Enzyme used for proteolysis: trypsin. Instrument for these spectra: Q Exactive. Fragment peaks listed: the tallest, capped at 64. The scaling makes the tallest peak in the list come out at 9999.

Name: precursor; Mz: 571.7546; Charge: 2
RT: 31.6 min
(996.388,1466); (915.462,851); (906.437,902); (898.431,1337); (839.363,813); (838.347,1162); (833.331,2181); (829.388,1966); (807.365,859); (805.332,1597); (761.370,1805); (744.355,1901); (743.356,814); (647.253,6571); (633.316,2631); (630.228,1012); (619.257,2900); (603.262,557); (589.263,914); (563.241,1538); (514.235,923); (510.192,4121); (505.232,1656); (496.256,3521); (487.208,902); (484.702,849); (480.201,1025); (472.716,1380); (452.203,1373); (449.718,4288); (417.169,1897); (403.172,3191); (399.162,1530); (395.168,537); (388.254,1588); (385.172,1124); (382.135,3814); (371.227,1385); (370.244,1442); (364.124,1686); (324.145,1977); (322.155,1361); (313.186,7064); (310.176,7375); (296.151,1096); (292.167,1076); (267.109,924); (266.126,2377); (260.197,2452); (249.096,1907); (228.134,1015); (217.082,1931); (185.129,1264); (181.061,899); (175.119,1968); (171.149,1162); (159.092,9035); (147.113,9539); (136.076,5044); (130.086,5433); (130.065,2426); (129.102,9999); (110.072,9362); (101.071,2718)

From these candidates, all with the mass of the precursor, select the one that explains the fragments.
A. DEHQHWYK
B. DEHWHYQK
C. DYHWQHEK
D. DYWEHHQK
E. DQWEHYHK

Best fit: A
Per candidate, the matched b and y ions number 14 for A, 7 for B, 3 for C, 3 for D and 3 for E.

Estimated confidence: 99%
Assigned peaks:
147.113: y1
310.176: y2
496.256: y3
633.316: y4
761.370: y5
898.431: y6
449.718: y6^2
514.235: y7^2
382.135: b3
510.192: b4
647.253: b5
833.331: b6
417.169: b6^2
996.388: b7
129.102: y1-H2O
130.086: y1-NH3
292.167: y2-H2O
505.232: y7-H2O^2
364.124: b3-H2O
630.228: b5-NH3
217.082: a2
619.257: a5
805.332: a6
563.241: precursor-NH3^2
249.096: int(EH-H2O)
266.126: int(HQ)
267.109: int(EH)
296.151: int(HW-CO)
324.145: int(HW)
395.168: int(EHQ)
452.203: int(QHW)
487.208: int(HWY)
589.263: int(HQHW)
101.071: Q immonium
110.072: H immonium
136.076: Y immonium
159.092: W immonium